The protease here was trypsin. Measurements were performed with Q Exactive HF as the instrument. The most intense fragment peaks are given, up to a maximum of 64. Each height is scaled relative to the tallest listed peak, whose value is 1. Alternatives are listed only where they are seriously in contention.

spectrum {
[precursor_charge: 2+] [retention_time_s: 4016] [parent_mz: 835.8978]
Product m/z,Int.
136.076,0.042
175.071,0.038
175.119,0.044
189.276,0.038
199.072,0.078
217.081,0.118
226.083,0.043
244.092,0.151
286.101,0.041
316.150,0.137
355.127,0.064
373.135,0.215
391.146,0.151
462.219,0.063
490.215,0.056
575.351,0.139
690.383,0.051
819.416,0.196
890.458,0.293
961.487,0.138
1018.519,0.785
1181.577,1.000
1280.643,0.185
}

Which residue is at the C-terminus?
R, arginine.

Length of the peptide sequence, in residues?
Number of residues: 16.

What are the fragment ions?
y1 +R at 175.119; y5 at 575.351; y6 +D at 690.383; y7 +E at 819.416; y8 +A at 890.458; y9 +A at 961.487; y10 +G at 1018.519; y11 +Y at 1181.577; y12 +V at 1280.643; b2 +SS at 175.071; b4 +SE at 391.146; b5 +V at 490.215; b3-H2O at 244.092; b4-H2O at 373.135; a5 at 462.219; internal SE-H2O at 199.072; internal SE at 217.081; internal SEV at 316.150; immonium Y at 136.076

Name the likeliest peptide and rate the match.
SSSEVYGAAEDSSLLR
Match probability: 0.99
Lower-ranked matches: n/a

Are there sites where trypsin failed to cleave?
No missed sites.

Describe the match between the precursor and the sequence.
Computed m/z 835.8970, giving +0.9 ppm error.

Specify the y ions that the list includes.
y1, y5, y6, y7, y8, y9, y10, y11 and y12.

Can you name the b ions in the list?
b2, b4 and b5.